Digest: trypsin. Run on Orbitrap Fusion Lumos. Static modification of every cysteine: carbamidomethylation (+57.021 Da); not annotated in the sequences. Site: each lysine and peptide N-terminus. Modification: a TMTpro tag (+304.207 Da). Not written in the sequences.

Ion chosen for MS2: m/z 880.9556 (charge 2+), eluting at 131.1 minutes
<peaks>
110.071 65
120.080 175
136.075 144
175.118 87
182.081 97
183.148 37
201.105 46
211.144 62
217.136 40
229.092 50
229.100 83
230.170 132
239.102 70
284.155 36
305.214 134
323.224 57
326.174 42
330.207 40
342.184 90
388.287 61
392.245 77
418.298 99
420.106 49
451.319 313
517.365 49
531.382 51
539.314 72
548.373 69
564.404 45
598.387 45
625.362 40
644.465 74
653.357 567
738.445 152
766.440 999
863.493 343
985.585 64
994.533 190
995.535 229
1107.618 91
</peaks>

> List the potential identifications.
  SFNLPMLMLGGGGY (prob. 99%)

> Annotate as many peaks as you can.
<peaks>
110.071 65 ?
120.080 175 imm F
136.075 144 imm Y
175.118 87 ?
182.081 97 y1
183.148 37 int. LP-CO
201.105 46 int. PM-CO
211.144 62 int. LP
217.136 40 ?
229.092 50 int. GGGG
229.100 83 int. PM
230.170 132 ?
239.102 70 y2
284.155 36 ?
305.214 134 whole tag
323.224 57 ?
326.174 42 ?
330.207 40 ?
342.184 90 int. LPM
388.287 61 ?
392.245 77 b1
418.298 99 ?
420.106 49 ?
451.319 313 ?
517.365 49 ?
531.382 51 ?
539.314 72 b2
548.373 69 ?
564.404 45 ?
598.387 45 ?
625.362 40 a3
644.465 74 ?
653.357 567 b3
738.445 152 a4
766.440 999 b4
863.493 343 b5
985.585 64 ?
994.533 190 b6
995.535 229 b6 iso1
1107.618 91 b7
</peaks>

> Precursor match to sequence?
The theoretical value, m/z 880.9554, yields a relative error of +0.3 ppm.